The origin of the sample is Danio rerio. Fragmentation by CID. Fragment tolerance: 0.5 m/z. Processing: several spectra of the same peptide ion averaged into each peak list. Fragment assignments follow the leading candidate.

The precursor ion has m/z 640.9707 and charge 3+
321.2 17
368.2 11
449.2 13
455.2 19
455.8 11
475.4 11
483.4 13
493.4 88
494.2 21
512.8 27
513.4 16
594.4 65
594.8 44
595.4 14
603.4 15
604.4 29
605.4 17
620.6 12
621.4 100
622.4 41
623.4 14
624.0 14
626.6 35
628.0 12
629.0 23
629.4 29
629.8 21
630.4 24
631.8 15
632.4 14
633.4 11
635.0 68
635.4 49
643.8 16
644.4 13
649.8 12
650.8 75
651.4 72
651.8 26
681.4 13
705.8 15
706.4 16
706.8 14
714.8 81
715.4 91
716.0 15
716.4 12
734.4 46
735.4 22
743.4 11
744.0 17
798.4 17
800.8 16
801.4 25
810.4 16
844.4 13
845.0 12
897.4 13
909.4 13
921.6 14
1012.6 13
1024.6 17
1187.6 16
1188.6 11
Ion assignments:
321.2  y3 +SSK
493.4  y5 +GD
621.4  y6 +Q
734.4  y7 +L
897.4  y8 +Y
449.2  y8^2
1012.6  y9 +D
483.4  b3 +YYR
681.4  b5 +PT
810.4  b6 +E
909.4  b7 +V
1024.6  b8 +D
512.8  b8^2
1187.6  b9 +Y
594.4  b9^2
650.8  b10^2 +L
714.8  b11^2 +Q
743.4  b12^2 +G
844.4  b14^2 +DS
475.4  y5-H2O
603.4  y6-H2O
635.0  p-H2O^3
494.2  y5 13C
622.4  y6 13C
735.4  y7 13C
1188.6  b9 13C
Putative peptide: YYRPTEVDYLQGDSSK
Confidence: confident, 99%
Modified residues: none